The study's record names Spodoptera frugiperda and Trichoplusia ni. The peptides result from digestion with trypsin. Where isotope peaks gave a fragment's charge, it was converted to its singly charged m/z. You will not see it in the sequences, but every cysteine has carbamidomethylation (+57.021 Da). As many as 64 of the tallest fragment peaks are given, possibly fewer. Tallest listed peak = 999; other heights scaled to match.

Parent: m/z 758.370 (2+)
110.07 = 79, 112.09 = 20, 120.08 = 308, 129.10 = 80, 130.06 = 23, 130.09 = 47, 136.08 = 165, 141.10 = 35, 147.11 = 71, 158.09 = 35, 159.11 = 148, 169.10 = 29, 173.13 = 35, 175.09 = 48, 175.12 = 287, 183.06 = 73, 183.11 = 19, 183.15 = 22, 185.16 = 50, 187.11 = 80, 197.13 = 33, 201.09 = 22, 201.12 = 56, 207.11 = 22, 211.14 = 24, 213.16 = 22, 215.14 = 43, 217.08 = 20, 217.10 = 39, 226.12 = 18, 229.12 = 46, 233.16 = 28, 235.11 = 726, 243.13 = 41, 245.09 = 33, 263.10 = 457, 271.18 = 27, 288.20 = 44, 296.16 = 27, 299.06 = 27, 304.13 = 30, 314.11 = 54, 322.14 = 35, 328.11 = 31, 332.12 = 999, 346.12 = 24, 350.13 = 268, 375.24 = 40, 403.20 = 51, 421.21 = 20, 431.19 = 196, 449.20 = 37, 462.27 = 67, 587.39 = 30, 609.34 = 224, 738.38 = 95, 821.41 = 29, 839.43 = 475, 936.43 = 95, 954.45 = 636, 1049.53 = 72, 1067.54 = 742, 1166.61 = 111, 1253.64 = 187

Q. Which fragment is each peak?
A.
y1 175.12
y2 288.20
y3 375.24
y4 462.27
y5 609.34
y6 738.38
y7 839.43
y8 954.45
y9 1067.54
y10 1166.61
y11 1253.64
b2 263.10
b3 350.13
b4 449.20
y1-NH3 158.09
y2-NH3 271.18
y7-H2O 821.41
y8-H2O 936.43
y9-H2O 1049.53
b2-H2O 245.09
b3-H2O 332.12
b4-H2O 431.19
a2 235.11
a3 322.14
a4 421.21
internal SV-CO 159.11
internal SV-H2O 169.10
internal SI-CO 173.13
internal SI-H2O 183.11
internal VI-CO 185.16
internal SV 187.11
internal SI 201.12
internal VI 213.16
internal DT 217.08
internal ID 229.12
internal DTE-H2O 328.11
internal DTE 346.12
imm R-NH3 112.09
imm F 120.08

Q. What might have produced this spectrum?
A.
- DFSVIDTEFSSIR (confidence 0.99)